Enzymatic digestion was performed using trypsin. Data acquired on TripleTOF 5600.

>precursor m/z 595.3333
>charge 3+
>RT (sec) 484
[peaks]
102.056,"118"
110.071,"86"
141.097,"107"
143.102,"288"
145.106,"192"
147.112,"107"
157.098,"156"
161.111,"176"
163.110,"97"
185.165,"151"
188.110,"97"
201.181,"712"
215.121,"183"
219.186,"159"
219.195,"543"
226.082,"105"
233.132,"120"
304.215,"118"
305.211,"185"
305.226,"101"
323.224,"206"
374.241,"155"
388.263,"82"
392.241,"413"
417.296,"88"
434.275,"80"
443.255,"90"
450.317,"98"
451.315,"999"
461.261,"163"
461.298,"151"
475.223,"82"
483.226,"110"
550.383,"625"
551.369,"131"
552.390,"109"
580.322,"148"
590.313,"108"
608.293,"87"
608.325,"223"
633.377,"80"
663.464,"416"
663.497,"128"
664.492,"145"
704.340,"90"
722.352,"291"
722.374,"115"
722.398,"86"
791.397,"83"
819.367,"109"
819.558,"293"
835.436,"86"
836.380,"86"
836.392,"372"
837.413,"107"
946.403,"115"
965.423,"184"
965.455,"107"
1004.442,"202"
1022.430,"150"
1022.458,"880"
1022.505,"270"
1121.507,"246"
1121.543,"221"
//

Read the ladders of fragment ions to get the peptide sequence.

The neutral mass is 1782.978 Da for the 3+ precursor at m/z 595.3333.

y series, C-terminal end first, starting from the mass of water plus a proton (19.018):
y1 451.315: +432.297 = K(+304.21)
y2 550.383: +99.068 = V
y3 663.464: +113.081 = L/I
y? 819.558: +156.094 = a gap consistent with R, or G + V
Spacing between the final y ion and MH+: 964.43 = unidentified residues

b ions, from the N-terminus, starting at a proton (1.007):
b1 392.241: +391.234 = S with the terminal +304.21
b3 608.325: +216.084 = a gap consistent with D + T, or E + S
b4 722.352: +114.027 = N
b5 836.392: +114.040 = N
b? 1022.458: +186.066 = a gap consistent with W, or A + D, or E + G
b? 1121.543: +99.085 = V
Remaining mass between the last b ion and MH+ - H2O: 644.43 = unidentified residues

Given the precursor mass, the b ion at 836.392 and the y ion at 819.558 break bonds that are 129.04 apart: E
Given the precursor mass, the b ion at 1022.458 and the y ion at 819.558 break bonds that are 57.02 apart: G

So far the sequence reads (+304.21)-S(216.084 Da)NNEGVLVK(+304.21), with masses in place of the unread parts. Each L may be isoleucine.

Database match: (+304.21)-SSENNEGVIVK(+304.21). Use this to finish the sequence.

SE accounts for the 216.084 gap (calc. 216.075).
The whole peptide comes to 1782.994 Da, against 1782.978 measured.

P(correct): 99%
Explained peaks:
m/z 157.10: int(GV)
m/z 305.21: cleaved tag
m/z 392.24: b1
m/z 451.32: y1
m/z 461.26: b2-H2O
m/z 550.38: y2
m/z 580.32: a3
m/z 590.31: b3-H2O
m/z 608.33: b3
m/z 663.46: y3
m/z 704.34: b4-H2O
m/z 722.35: b4
m/z 819.37: b5-NH3
m/z 819.56: y5
m/z 836.39: b5
m/z 965.46: b6
m/z 1004.44: b7-H2O
m/z 1022.46: b7
m/z 1121.54: b8